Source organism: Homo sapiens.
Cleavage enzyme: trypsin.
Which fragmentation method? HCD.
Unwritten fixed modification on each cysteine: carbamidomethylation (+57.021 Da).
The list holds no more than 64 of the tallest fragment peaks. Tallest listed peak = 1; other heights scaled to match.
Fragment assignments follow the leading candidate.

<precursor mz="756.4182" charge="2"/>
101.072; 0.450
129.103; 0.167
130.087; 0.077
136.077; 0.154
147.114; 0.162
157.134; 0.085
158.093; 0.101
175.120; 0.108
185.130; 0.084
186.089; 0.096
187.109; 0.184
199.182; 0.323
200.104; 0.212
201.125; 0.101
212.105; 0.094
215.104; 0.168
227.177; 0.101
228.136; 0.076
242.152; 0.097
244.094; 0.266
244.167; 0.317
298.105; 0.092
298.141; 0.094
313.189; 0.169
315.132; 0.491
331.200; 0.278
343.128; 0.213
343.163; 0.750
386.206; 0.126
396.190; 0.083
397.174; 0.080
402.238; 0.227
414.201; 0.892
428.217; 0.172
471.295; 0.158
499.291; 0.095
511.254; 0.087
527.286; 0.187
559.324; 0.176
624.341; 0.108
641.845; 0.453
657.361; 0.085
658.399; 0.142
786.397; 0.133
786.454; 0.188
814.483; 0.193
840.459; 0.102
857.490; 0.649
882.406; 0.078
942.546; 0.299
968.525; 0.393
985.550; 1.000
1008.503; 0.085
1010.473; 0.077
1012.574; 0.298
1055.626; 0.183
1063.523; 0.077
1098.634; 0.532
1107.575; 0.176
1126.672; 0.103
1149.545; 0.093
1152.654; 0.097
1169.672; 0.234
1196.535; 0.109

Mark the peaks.
y1 (147.114) | y2 (244.167) | y3 (331.200) | y4 (402.238) | y5 (559.324) | y6 (658.399) | y7 (786.454) | y8 (857.490) | y9 (985.550) | y10 (1098.634) | y11 (1169.672) | b2 (215.104) | b3 (343.163) | b4 (414.201) | b5 (527.286) | y1-H2O (129.103) | y1-NH3 (130.087) | y3-H2O (313.189) | y8-NH3 (840.459) | y9-NH3 (968.525) | y11-NH3 (1152.654) | b4-H2O (396.190) | b4-NH3 (397.174) | a2 (187.109) | a4 (386.206) | a5 (499.291) | AI-CO internal (157.134) | AI internal (185.130) | QA internal (200.104) | QV internal (228.136) | IQ internal (242.152) | DQ internal (244.094) | DQA internal (315.132) | DQAI internal (428.217) | imm Q (101.072)

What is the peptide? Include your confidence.
VDQAIQAQVR(cit)ASPK - 99%

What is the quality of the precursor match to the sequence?
Error +7.6 ppm vs. calculated m/z 756.4125.

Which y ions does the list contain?
y1, y2, y3, y4, y5, y6, y7, y8, y9, y10 and y11.

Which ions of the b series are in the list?
b2, b3, b4 and b5.